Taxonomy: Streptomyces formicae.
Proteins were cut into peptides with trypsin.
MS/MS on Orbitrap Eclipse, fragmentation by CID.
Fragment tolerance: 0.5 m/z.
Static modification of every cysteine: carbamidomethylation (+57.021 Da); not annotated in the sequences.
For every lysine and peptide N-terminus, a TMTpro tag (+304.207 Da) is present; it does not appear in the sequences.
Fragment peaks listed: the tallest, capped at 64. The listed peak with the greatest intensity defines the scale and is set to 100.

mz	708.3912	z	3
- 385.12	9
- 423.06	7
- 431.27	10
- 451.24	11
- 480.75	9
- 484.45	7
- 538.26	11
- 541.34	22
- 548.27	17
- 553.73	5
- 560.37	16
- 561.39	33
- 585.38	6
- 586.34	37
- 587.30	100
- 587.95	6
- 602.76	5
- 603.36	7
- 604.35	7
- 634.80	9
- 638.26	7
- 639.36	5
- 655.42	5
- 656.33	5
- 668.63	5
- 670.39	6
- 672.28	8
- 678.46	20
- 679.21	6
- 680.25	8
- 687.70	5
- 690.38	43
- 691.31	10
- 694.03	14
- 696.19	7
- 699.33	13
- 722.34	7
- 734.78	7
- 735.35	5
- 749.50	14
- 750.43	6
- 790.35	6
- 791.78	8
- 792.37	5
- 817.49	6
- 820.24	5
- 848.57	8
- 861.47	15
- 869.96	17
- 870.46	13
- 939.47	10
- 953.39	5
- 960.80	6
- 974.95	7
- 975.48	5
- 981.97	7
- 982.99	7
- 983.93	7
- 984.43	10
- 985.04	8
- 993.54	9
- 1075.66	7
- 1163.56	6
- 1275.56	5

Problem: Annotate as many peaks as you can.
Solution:
mz,ion
484.45,y4
541.34,y5 +G
678.46,y6 +H
749.50,y7 +A
848.57,y8 +V
1163.56,y11 +DEA
604.35,b3 +ALD
790.35,b4 +W
861.47,b5 +A
431.27,b5++
480.75,b6++ +V
1075.66,b7 +D
538.26,b7++
1275.56,b9 +EA
869.96,b14++
586.34,b3-H2O
750.43,y7 isotope

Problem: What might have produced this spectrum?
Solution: ALDWAVDEAVAHGVPLR
Confidence: almost certain

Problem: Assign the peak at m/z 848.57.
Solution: The identity of the m/z 848.57 peak is y8: the last 8 residues (VAHGVPLR), charge 1+.

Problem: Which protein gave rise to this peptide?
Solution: Universal stress protein family (KY5_7544c, A0A291QLY5), residues 18 to 34.